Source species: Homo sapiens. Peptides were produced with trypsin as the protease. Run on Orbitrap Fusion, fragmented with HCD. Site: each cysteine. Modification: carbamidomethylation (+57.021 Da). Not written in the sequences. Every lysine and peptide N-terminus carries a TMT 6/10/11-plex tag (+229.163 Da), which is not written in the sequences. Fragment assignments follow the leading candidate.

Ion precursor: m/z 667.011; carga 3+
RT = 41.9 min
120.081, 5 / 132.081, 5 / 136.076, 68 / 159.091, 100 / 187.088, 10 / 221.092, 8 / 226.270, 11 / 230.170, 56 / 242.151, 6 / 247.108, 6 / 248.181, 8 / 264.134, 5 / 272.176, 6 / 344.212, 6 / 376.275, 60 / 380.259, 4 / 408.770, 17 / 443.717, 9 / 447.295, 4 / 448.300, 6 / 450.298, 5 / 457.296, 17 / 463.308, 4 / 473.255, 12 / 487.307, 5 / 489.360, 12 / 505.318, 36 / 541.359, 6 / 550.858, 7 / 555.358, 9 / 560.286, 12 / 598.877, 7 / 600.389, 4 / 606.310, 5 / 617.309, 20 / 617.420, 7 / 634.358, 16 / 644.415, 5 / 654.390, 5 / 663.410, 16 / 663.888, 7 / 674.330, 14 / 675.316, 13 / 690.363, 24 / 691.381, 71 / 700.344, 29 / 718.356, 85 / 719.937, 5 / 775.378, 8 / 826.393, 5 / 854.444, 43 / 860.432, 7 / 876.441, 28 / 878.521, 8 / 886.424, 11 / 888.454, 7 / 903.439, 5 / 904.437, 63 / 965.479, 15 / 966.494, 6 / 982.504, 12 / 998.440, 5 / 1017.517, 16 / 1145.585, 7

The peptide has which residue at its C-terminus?
Residue: lysine (K).

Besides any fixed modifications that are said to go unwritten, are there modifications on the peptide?
No modifications to list.

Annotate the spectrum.
imm(Y) 136.08, imm(W) 159.09, internal YG 221.09, cleaved tag 230.17, internal IQ 242.15, b1 344.21, y1 376.28, b2 473.26, y2-18 487.31, y2 505.32, b3 560.29, b4 617.31, y3 634.36, a5 690.36, y4 691.38, b5-18 700.34, b5 718.36, y5 854.44, a6 876.44, b6-18 886.42, b6 904.44, y6-17 965.48, y6 982.50, b7 1017.52, b8 1145.59

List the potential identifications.
NESGTWIQYGEEK (99%)

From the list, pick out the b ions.
b1, b2, b3, b4, b5, b6, b7 and b8.

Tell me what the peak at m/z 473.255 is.
Peak m/z 473.255 -> b2: the first 2 residues (NE), charge 1+.

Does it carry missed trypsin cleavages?
None.

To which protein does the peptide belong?
Zinc finger CCCH-type antiviral protein 1 (ZC3HAV1, Q7Z2W4), residues 613 to 625.